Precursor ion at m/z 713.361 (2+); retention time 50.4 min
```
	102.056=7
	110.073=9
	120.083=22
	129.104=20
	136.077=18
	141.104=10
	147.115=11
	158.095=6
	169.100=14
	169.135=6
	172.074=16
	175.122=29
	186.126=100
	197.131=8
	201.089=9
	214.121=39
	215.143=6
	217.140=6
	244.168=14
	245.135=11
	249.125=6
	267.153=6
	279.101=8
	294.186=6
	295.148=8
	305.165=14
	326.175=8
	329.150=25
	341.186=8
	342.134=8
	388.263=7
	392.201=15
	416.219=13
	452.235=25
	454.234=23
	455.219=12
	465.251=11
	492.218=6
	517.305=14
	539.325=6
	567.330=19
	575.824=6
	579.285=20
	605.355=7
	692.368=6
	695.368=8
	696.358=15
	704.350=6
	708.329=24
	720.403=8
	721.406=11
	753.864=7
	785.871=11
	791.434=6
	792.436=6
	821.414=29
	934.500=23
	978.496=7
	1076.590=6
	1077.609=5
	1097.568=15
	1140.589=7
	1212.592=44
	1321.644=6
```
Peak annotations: y1 at 147.115; y2 at 244.168; y4 at 416.219; y5 at 579.285; y6 at 708.329; y7 at 821.414; y8 at 934.500; y9 at 1097.568; y10 at 1212.592; b2 at 214.121; b3 at 329.150; b4 at 492.218; y1-18 at 129.104; y3-18 at 341.186; a2 at 186.126; prec-18^2+ at 704.350; DY internal at 279.101; immonium E at 102.056; immonium Y at 136.077
ID: NVDYLIEYGS(+27.99)PK
How sure: 90%
Alternatives: nothing close
Formula: C65H96N14O22
Matched intensity: 48%
Backbone bonds with an ion: 9 of 11
Species: Leuconostoc gelidum
Order taken from the database: N1-V2, G9-S10

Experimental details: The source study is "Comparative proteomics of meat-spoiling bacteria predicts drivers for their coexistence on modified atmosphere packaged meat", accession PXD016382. Recorded for this sample: material: bacterial cells; medium: meat simulation medium; time: exponential growth phase. The proteins were cleaved with trypsin. Instrument: Q Exactive HF-X (fragmentation by HCD).